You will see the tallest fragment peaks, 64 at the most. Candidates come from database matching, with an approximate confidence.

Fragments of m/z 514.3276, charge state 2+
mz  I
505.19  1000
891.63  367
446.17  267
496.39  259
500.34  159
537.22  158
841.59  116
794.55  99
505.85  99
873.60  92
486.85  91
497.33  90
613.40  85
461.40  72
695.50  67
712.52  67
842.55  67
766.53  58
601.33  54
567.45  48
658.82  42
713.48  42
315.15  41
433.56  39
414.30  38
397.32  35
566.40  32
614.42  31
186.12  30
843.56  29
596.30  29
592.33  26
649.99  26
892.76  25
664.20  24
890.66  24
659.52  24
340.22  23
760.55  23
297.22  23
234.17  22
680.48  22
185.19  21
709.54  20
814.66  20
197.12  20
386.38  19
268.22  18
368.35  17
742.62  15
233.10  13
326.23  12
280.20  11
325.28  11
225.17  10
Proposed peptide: K(+8)PVEQLGIK(+8)
Certainty: 0.99
Chemical formula: C34[13C]12H82N8[15N]4O13
Monoisotopic mass: 1026.6408 Da
Matched intensity: 49%
Backbone bonds with an ion: 7 of 8
Protein match: Uncharacterized protein (NWMN_0860, A0A0H3K7T7)
Protein positions: 149-157
Observed mass: 1026.641 Da
Order not fixed by the main ion series: Q5-L6
Matched peaks: b2 (234.17), y2 (268.22), b3-H2O (315.15), y3 (325.28), y8^2 (446.17), p-H2O^2 (505.19), y5 (566.40), y6 (695.50), b7 (760.55), y7 (794.55), b8 (873.60), y8 (891.63), y8 M+1 (892.76)

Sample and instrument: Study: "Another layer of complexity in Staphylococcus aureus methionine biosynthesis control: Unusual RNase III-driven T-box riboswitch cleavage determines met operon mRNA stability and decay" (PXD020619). Sample source (organism): Staphylococcus aureus subsp. aureus str. Newman. Sample conditions: strain: Newman; material: cells; medium: chemically defined medium without methionine; treatment: methionine addition after methionine deprivation; dose: 10 mM methionine. Peptides were produced with trypsin as the protease. The fragment scans are low resolution (about ±0.5 m/z).